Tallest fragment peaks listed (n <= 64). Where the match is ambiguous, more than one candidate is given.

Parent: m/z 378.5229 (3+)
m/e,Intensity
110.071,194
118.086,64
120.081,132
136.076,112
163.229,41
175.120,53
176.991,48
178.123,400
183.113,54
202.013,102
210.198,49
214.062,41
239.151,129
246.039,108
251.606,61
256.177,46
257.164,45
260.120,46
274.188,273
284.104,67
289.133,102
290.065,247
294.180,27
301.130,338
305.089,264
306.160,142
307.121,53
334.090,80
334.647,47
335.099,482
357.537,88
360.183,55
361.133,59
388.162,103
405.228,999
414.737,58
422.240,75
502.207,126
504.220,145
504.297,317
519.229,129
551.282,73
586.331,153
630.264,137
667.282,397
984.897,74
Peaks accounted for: y2 +RM (306.160), y3 +V (405.228), y4 +V (504.297), b2 +YH (301.130), b3 +S (388.162), b4 +N (502.207), b4++ (251.606), b5 +Q (630.264), y2-NH3 (289.133), b5-NH3++ (307.121), Imm-H (110.071), Imm-Y (136.076)
Sequences that fit:
1. YHSNQVVRM	0.99
Modified residues: none; Calculated monoisotopic mass: 1132.5448 Da; Precursor mass error: +1.9 ppm; Bonds covered: 6 of 8; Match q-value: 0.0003; Protein match: Acetyl-CoA carboxylase 1 (ACACA, Q13085); Protein positions: 1139-1147; Neutral mass: 1132.547 Da; Order taken from the database: Y1-H2, R8-M9

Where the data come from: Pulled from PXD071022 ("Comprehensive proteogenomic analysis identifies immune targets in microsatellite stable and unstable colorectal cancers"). The sample was obtained from Homo sapiens. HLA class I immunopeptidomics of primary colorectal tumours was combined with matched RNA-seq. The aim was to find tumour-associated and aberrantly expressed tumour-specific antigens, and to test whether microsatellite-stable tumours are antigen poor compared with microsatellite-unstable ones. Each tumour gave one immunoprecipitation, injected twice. Sample conditions: material: primary tumor tissue (colon); clinical group: colorectal adenocarcinoma; extract: HLA class I peptides (W6/32 immunoprecipitation). The peptides under study were measured in the absence of a protease digestion step. Measured on Orbitrap Ascend.